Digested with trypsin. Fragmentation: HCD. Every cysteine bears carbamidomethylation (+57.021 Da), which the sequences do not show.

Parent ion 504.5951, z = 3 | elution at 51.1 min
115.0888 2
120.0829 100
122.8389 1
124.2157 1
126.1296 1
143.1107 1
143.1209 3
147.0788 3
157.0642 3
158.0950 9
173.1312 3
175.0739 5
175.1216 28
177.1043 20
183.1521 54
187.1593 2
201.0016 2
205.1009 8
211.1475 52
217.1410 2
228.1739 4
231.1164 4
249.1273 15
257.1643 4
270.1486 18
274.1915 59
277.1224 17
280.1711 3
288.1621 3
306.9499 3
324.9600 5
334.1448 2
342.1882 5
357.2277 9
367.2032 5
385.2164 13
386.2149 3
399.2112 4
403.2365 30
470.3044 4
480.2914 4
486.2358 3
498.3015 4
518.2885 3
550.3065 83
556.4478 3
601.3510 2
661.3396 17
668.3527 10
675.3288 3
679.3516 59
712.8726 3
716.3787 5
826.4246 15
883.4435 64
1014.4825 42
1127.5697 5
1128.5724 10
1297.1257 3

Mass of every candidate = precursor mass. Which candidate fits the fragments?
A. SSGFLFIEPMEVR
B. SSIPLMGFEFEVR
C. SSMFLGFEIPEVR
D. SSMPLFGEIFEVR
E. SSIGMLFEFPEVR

B fits best. For the b and y ions, the match counts are 5 for A, 12 for B, 5 for C, 6 for D and 5 for E.

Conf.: confident, 99%
Peak annotations:
immonium F	120.08
y4	550.31
y7	883.44
y5	679.35
y2	274.19
int(IP-CO)	183.15
int(IP)	211.15
y8	1014.48
y3	403.24
y1	175.12
int(GF-CO)	177.10
b3-H2O	270.15
y5-H2O	661.34
int(FE)	277.12
y6	826.42
int(FE-CO)	249.13
b4	385.22
b7-H2O	668.35
y1-NH3	158.10
int(GF)	205.10
int(PLM)	342.19
b4-H2O	367.20
y9	1127.57
b2	175.07
b5-H2O	480.29
y2-NH3	257.16
b5	498.30
int(PLMG)	399.21
a5	470.30
a2	147.08
y12²⁺	712.87
int(PLMGFE)	675.33
b3	288.16
b2-H2O	157.06
int(GFE)	334.14